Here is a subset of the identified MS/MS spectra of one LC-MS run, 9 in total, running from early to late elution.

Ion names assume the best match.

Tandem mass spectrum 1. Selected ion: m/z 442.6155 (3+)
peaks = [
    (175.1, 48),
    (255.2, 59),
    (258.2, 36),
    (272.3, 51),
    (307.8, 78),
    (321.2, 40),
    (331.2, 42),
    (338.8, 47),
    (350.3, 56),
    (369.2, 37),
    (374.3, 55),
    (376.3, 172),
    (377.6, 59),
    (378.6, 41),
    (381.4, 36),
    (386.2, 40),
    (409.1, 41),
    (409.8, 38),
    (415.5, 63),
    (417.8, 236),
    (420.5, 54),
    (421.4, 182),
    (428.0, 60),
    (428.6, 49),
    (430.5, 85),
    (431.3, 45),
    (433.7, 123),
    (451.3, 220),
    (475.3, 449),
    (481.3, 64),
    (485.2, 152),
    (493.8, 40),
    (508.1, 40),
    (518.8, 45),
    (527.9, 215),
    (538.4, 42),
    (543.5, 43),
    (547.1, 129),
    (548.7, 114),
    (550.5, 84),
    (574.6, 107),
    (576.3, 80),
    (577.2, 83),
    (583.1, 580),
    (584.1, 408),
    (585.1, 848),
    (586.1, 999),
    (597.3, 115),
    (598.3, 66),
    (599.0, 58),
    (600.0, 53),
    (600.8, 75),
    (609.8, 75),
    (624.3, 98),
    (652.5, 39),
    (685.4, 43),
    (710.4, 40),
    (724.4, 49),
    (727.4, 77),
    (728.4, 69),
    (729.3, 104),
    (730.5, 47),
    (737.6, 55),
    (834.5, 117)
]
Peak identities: 175.1 y1 | 321.2 y5++ | 376.3 b1 | 386.2 y3 | 421.4 b5++ | 475.3 b2 | 485.2 y4 | 527.9 b7++ | 576.3 b8++ | 624.3 y5-NH3 | 685.4 b4 | 834.5 y7-NH3
Plausible peptides:
#1 [TMTpro]-AVPIRVNPR, probability 99%
Theoretical neutral mass: 1324.8264 Da | Cleavages seen: 7 of 8 | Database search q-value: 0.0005 | From protein: DNA replication licensing factor MCM4 (MCM4, P33991) | Taxon: Homo sapiens

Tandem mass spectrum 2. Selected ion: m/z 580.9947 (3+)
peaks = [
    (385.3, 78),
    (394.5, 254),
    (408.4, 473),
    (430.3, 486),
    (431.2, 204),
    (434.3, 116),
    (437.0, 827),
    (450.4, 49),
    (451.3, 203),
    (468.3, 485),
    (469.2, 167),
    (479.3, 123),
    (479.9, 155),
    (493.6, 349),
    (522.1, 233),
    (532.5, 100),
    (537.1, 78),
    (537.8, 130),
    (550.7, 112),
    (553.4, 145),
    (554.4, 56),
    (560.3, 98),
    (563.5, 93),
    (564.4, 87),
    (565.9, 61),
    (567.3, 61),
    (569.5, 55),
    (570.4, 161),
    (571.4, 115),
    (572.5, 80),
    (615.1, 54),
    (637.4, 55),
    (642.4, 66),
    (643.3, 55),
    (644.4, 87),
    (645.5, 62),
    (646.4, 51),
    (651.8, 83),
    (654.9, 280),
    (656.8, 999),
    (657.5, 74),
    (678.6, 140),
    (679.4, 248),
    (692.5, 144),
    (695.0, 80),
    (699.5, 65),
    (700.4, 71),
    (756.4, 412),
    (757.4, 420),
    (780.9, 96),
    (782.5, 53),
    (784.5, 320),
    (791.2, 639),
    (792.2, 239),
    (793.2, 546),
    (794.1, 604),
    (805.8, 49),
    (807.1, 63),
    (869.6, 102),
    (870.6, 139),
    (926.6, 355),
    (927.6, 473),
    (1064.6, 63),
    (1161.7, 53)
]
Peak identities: 385.3 y3 | 408.4 b4++ | 437.0 b5++ | 468.3 b1 | 469.2 b1 iso1 | 493.6 b6++ | 522.1 b7++ | 532.5 y10++ | 553.4 a2 or y5-NH3 | 563.5 b2-H2O | 570.4 y5 | 615.1 b9++ | 637.4 y12++ | 678.6 b3 | 699.5 y6 | 756.4 y7 | 869.6 y8 | 926.6 y9
Plausible peptides:
#1 [TMTpro]-YLPHGLGEGQPLR, probability 99%
Theoretical neutral mass: 1739.9643 Da | Cleavages seen: 9 of 12 | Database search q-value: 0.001 | From protein: Metallo-beta-lactamase domain-containing protein 1 (MBLAC1, A4D2B0) | Taxon: Homo sapiens

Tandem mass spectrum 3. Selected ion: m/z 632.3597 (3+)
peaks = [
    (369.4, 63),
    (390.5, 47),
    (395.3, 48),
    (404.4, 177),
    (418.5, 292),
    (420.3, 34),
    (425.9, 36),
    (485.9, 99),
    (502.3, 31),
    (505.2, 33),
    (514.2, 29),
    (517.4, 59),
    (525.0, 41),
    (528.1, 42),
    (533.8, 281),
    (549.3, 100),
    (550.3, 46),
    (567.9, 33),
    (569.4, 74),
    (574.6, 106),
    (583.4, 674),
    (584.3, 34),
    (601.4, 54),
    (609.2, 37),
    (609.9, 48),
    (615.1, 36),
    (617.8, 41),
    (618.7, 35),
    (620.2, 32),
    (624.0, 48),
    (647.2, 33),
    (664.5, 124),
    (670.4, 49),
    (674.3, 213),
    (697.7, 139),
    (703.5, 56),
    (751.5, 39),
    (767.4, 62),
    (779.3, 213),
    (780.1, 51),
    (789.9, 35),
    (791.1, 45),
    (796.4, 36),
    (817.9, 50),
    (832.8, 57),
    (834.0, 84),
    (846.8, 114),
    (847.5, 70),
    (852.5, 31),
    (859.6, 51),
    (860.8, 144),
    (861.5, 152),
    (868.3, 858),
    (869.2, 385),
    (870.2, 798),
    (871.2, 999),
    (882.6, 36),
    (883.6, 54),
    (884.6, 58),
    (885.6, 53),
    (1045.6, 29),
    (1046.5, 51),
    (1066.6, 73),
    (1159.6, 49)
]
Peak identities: 485.9 y7-H2O++ | 549.3 y4 | 550.3 y4 iso1 | 674.3 b6++ | 860.8 b9++ | 1045.6 y8
Plausible peptides:
#1 [TMTpro]-K[TMTpro]LGFYEWTSR, probability 90%
Theoretical neutral mass: 1894.0598 Da | Cleavages seen: 3 of 9 | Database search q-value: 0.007 | From protein: Alpha-galactosidase A (GLA, P06280) | Taxon: Homo sapiens

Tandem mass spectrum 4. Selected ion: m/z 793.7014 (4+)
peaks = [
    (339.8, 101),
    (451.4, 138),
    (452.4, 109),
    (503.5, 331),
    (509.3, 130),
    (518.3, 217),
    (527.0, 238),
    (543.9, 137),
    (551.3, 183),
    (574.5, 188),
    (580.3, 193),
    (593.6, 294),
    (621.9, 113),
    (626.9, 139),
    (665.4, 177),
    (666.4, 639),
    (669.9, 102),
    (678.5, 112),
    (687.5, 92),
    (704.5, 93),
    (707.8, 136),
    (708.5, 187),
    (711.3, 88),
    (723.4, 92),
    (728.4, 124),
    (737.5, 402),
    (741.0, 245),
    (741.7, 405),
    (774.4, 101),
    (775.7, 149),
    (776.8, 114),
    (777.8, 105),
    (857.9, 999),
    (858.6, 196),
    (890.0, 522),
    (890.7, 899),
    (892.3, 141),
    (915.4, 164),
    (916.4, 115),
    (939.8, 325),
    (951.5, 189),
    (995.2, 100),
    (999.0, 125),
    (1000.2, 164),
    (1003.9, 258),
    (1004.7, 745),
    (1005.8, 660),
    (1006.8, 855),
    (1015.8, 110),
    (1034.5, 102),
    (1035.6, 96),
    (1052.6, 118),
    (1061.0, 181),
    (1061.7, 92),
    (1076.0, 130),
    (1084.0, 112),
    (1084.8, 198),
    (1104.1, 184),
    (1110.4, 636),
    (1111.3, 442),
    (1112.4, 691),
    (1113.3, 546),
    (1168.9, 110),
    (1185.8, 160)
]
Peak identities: 339.8 y3++ | 503.5 y6++ | 509.3 b2 | 580.3 b3 | 626.9 y11+++ | 669.9 y12+++ | 678.5 y3 | 708.5 b4 | 890.0 y10++ | 939.8 y11++ | 951.5 b6 | 1034.5 b7-H2O | 1052.6 b7 | 1061.0 y13++ | 1168.9 y15++
Plausible peptides:
#1 [TMTpro]-FGAQQDTIEVPEK[TMTpro]DLVDK[TMTpro]AR, probability 99%
Theoretical neutral mass: 3170.7757 Da | Cleavages seen: 11 of 19 | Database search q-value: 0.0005 | From protein: DNA replication licensing factor MCM2 (MCM2, P49736) | Taxon: Homo sapiens

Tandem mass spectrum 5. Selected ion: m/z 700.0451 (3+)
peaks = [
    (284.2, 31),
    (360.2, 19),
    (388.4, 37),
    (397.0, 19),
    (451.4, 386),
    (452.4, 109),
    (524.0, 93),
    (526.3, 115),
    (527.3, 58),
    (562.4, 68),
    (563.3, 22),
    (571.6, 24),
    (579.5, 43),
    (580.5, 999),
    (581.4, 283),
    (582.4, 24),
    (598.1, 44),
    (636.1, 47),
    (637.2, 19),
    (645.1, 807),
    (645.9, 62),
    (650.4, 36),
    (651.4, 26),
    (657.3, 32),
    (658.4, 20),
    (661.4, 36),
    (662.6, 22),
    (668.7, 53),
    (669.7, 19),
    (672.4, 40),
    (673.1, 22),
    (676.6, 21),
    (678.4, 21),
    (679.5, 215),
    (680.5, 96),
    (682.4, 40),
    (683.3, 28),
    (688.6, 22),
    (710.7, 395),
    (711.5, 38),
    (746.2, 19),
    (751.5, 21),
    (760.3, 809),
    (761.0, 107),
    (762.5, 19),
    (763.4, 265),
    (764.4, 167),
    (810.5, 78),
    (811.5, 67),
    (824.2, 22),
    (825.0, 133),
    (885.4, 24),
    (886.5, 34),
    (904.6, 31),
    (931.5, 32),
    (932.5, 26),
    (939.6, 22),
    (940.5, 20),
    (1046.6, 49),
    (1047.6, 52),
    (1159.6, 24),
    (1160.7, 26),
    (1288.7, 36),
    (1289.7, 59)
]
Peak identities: 451.4 y1 | 452.4 y1 iso1 | 524.0 b7++ | 562.4 y2-H2O | 563.3 y2-H2O iso1 | 580.5 y2 or b8++ | 645.1 b9++ | 650.4 b3 | 661.4 y3-H2O | 679.5 y3 | 680.5 y3 iso1 | 710.7 b10++ | 760.3 b11++ | 763.4 b4 | 764.4 b4 iso1 | 810.5 y4 | 931.5 b6 | 939.6 y5 | 1046.6 b7 | 1159.6 b8 | 1288.7 b9
Plausible peptides:
#1 [TMTpro]-ESELPADLEMVEK[TMTpro], probability 99%
Theoretical neutral mass: 2097.1161 Da | Cleavages seen: 9 of 12 | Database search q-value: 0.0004 | From protein: E3 ubiquitin-protein ligase UBR2 (UBR2, Q8IWV8) | Taxon: Homo sapiens

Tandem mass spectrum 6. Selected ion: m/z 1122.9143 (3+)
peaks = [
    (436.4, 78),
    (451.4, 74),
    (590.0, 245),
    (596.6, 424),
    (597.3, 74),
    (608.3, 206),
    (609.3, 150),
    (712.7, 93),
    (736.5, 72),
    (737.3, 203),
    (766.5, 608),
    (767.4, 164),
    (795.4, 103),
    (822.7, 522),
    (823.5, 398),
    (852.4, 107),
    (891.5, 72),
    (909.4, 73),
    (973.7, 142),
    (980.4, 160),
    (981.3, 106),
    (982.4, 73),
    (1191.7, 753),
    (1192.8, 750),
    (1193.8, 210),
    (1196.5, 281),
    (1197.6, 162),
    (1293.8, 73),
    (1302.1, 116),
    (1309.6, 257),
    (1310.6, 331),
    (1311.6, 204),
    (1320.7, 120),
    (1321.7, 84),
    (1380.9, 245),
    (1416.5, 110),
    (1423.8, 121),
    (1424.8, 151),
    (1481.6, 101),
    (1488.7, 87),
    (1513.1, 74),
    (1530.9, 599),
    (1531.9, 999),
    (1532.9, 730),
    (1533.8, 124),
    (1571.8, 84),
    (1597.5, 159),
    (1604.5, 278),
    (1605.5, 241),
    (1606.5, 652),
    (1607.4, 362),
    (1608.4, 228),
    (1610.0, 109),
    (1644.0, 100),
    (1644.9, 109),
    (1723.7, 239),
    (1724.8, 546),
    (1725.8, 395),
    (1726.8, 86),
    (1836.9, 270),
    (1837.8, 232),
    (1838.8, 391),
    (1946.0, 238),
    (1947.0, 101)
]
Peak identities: 436.4 b1 | 596.6 y8++ | 608.3 b3 | 737.3 b4 | 822.7 y12++ | 891.5 y5-NH3 | 980.4 b7 | 981.3 b7 iso1 | 1191.7 y8 | 1196.5 b9 | 1197.6 b9 iso1 | 1309.6 b10 | 1320.7 y9 | 1321.7 y9 iso1 | 1513.1 y11-H2O | 1530.9 y11 | 1644.0 y12 | 1644.9 y12 iso1 | 1723.7 b14 | 1836.9 b15 | 1837.8 b15 iso1
Plausible peptides:
#1 [TMTpro]-MGDEGGESELLGEDLPLEPSVTK[TMTpro]AER, probability 90%
Theoretical neutral mass: 3365.7158 Da | Cleavages seen: 10 of 25 | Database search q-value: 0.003 | From protein: C-Jun-amino-terminal kinase-interacting protein 4 (SPAG9, O60271) | Taxon: Homo sapiens

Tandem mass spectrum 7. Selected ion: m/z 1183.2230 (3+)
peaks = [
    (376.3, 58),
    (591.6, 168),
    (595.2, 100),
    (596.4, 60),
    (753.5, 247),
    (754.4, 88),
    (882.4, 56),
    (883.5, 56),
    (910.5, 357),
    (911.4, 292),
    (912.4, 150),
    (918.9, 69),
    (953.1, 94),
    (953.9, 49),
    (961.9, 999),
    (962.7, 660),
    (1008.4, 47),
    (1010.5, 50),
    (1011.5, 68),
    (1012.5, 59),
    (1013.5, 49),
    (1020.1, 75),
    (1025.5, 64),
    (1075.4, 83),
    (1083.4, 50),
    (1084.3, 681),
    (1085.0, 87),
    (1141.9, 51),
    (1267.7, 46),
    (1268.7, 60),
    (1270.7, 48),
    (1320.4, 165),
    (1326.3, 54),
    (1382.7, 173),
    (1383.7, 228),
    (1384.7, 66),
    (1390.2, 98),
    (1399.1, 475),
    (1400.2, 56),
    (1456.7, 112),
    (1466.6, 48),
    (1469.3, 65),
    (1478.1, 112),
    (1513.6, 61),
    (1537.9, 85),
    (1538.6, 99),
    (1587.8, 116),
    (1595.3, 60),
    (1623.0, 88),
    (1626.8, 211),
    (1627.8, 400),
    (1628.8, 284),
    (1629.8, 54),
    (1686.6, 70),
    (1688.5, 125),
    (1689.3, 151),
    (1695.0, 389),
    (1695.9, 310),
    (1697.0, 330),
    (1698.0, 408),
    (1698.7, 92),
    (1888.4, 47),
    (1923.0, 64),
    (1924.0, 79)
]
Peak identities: 376.3 b1 | 591.6 y8++ | 595.2 y4 | 753.5 b4 | 754.4 b4 iso1 | 882.4 b5 | 910.5 y6 | 961.9 y15++ | 1008.4 y7-NH3 | 1010.5 b6 | 1025.5 y7 | 1083.4 y17++ | 1267.7 b9 | 1382.7 b10 | 1626.8 b12
Plausible peptides:
#1 [TMTpro]-AVYDEQGTVDEDSPVLTQDRDWEAYWR, probability 90%
Theoretical neutral mass: 3546.6500 Da | Cleavages seen: 11 of 26 | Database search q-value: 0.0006 | From protein: DnaJ homolog subfamily C member 9 (DNAJC9, Q8WXX5) | Taxon: Homo sapiens

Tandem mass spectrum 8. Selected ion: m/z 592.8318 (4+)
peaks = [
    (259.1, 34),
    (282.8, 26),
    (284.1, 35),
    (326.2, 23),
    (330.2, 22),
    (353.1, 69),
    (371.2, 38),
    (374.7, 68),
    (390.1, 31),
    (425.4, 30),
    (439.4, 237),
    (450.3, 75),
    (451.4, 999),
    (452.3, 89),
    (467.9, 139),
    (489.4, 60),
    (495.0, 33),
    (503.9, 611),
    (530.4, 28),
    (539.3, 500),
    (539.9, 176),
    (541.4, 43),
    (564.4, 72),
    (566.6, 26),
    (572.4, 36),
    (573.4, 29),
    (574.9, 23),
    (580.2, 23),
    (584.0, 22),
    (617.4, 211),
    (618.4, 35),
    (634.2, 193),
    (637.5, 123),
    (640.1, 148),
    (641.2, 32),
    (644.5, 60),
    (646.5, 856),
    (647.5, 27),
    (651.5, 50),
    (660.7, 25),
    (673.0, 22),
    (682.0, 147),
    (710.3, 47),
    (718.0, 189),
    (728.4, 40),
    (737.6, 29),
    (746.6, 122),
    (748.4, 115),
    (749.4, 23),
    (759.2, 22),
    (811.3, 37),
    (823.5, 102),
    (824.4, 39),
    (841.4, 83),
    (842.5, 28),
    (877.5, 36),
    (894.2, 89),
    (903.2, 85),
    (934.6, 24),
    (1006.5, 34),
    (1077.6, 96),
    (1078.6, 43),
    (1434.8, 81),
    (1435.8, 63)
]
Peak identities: 282.8 y2++ | 326.2 y3++ | 439.4 b5++ | 451.4 y1 | 452.3 y1 iso1 | 467.9 y6++ | 489.4 b2 | 503.9 b6++ | 539.3 b7++ | 541.4 y7++ | 564.4 y2 | 617.4 b3 | 618.4 b3 iso1 | 637.5 y9-H2O++ | 644.5 b9++ | 646.5 y9++ | 651.5 y3 | 673.0 y10-H2O++ | 682.0 y10++ | 718.0 b10++ | 746.6 y11++ | 748.4 b4 | 749.4 b4 iso1 | 877.5 b5 | 894.2 b14-H2O++ | 903.2 b14++ | 934.6 y6 | 1006.5 b6 | 1077.6 b7 | 1078.6 b7 iso1 | 1434.8 b10 | 1435.8 b10 iso1
Plausible peptides:
#1 [TMTpro]-LAQMEEAPLFPGESIK[TMTpro], probability 99%
Theoretical neutral mass: 2367.3005 Da | Cleavages seen: 11 of 15 | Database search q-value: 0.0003 | From protein: Phosphatidylinositol-3-phosphate phosphatase MTMR1 (MTMR1, Q13613) | Taxon: Homo sapiens

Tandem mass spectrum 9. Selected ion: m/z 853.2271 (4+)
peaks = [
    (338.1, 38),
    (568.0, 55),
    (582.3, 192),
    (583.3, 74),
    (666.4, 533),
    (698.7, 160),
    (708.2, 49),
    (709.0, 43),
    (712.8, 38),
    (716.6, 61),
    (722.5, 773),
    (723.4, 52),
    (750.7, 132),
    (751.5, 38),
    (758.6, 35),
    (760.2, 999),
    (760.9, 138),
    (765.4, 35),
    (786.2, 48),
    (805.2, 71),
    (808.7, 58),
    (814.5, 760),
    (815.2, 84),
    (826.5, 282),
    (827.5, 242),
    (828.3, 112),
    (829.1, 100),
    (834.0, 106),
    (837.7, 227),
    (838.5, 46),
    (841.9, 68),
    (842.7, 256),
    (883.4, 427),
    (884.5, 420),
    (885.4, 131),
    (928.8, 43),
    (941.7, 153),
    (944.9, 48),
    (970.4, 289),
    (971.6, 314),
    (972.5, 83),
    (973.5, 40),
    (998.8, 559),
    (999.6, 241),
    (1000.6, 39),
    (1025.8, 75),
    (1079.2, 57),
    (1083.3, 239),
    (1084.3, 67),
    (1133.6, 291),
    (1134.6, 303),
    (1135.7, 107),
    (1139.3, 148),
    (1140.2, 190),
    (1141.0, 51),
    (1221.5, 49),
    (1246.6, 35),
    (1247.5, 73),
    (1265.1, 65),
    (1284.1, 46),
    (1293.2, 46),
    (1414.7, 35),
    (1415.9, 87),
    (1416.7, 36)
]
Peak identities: 338.1 y2 | 582.3 y4 | 583.3 y4 iso1 | 666.4 b13+++ | 698.7 b14+++ or y12-H2O++ | 722.5 b15+++ | 760.2 b16+++ | 765.4 y13++ | 814.5 b17+++ | 826.5 y6 | 883.4 y7 | 970.4 y8 | 998.8 b13++ | 1133.6 y9 | 1139.3 b16++ | 1246.6 y10 | 1293.2 b19++
Plausible peptides:
#1 [TMTpro]-NK[TMTpro]LPRPAPSLPTDPALYSGPFPFYR, probability 99%
Theoretical neutral mass: 3408.8844 Da | Cleavages seen: 9 of 24 | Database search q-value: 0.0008 | From protein: Decapping and exoribonuclease protein (DXO, O77932) | Taxon: Homo sapiens

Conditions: This sample is of Homo sapiens origin. HEK293T lysate mixed with EGTA, CaCl2, MgCl2 or both, heated 42-62 °C, soluble fraction collected; reduced, alkylated, SP3 cleanup, LysC/trypsin digestion, TMTpro labelling, fractionation; Orbitrap Eclipse LC-MS/MS. Experimental condition: strain: HEK293T; material: cell lysate, soluble fraction after heating; treatment: thermal gradient 42-62 °C (PISA); fraction: 3. The peptides come from proteins digested with trypsin. Note that the data were acquired on Orbitrap Eclipse with CID fragmentation. Fragments were measured at unit resolution, so match them within 0.5 m/z.